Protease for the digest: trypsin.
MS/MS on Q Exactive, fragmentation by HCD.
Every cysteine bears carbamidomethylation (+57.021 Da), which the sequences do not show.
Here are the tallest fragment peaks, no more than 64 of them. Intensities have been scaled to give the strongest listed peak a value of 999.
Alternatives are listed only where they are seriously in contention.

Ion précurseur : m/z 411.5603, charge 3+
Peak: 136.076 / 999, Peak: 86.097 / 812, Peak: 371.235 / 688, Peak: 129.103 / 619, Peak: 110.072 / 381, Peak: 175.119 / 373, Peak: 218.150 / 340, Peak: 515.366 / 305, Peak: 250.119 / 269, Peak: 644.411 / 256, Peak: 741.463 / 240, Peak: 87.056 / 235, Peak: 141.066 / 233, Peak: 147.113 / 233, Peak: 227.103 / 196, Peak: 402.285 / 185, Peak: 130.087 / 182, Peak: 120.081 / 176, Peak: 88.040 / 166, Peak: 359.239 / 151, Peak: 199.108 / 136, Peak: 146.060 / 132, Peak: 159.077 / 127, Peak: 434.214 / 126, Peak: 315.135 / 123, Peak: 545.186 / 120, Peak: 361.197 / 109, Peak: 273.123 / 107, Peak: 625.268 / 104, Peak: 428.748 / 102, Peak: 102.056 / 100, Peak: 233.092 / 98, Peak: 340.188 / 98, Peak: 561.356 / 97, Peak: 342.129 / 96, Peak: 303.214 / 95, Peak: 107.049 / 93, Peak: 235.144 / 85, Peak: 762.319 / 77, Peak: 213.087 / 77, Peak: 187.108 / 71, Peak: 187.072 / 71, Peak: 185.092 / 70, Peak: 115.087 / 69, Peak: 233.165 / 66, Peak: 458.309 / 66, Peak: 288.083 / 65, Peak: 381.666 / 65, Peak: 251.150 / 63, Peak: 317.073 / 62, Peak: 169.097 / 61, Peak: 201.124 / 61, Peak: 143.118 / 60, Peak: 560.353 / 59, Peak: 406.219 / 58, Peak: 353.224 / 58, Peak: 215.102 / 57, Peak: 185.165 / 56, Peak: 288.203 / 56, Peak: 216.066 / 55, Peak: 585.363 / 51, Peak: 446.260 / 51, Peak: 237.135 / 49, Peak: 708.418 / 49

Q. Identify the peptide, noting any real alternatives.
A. {"NYVDPEIVKR": "99%"}

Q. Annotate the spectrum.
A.
ion	m/z
y1	175.119
y2	303.214
y3	402.285
y4	515.366
y5	644.411
y6	741.463
y6^2	371.235
y7^2	428.748
a1	87.056
a2	250.119
internal-DP-CO	185.092
internal-VD-CO	187.108
internal-PE-CO	199.108
internal-DP	213.087
internal-VD	215.102
internal-PE	227.103
internal-PEI	340.188
internal-DPE	342.129
immonium L/I	86.097
immonium D	88.040
immonium E	102.056
immonium Y	136.076

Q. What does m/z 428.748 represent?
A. m/z 428.748 is assigned as y7^2, that is, the last 7 residues (DPEIVKR), charge 2+.

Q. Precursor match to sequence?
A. A theoretical m/z of 411.5593 puts the error at +2.4 ppm.